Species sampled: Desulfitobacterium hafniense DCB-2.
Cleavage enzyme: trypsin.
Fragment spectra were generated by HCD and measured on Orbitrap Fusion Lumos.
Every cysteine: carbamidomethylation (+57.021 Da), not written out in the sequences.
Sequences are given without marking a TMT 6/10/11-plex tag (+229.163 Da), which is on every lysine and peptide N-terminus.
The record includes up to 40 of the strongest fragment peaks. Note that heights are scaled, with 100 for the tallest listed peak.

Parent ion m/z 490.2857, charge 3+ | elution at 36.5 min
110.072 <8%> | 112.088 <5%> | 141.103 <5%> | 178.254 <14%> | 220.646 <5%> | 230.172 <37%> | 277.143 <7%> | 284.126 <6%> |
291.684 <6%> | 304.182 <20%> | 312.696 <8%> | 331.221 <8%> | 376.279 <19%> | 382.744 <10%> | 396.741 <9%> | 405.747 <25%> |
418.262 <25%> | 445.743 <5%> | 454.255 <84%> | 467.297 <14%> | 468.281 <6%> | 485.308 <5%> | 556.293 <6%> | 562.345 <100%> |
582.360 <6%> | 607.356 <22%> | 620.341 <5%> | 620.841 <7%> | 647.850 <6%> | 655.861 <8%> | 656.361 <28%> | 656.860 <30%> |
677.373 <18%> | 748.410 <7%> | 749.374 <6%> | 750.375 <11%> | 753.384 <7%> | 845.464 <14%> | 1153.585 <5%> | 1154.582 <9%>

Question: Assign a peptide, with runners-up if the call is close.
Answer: THRPADGEK
Match probability: 99%
Alternatives: none in contention

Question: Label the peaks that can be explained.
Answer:
  376.279 y1
  562.345 y3
  677.373 y4
  748.410 y5
  845.464 y6
  331.221 b1
  468.281 b2
  312.696 b3^2+
  396.741 b5^2+
  454.255 b6^2+
  607.356 b3-NH3
  304.182 b3-NH3^2+
  445.743 b6-NH3^2+
  284.126 internal PAD
  110.072 imm(H)
  112.088 imm(R-NH3)
  230.172 whole tag

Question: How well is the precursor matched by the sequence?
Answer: By calculation the m/z is 490.2806, which means an error of +10.4 ppm.